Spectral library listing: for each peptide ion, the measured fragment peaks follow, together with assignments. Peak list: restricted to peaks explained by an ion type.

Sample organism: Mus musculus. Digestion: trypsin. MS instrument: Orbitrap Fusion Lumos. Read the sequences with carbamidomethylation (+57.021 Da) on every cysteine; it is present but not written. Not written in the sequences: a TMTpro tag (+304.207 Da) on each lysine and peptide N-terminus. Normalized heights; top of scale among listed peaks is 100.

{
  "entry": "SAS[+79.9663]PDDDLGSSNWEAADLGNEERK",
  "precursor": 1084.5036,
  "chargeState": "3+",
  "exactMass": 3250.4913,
  "x": [159.091,305.214,344.145,392.246,443.141,451.320,463.283,532.305,859.411,974.437,1036.570,1072.416,1087.519,1149.652,1264.679,1406.752,1535.795,1721.872,2067.000,2180.080],
  "intensity": [12.9,40.8,21.5,34.1,12.7,38.4,16.8,76.2,13.3,73.8,26.8,10.8,13.1,100.0,25.1,42.5,18.3,13.9,11.9,12.0],
  "annotation": ["W immonium","intact tag","DDL internal","b1","PDDD internal","y1","b2","b3-98","b6-98","b7-98","y6","b7","b8-98","y7","y8","y10","y11","y12","y16","y17"]
}
Certainty: 0.99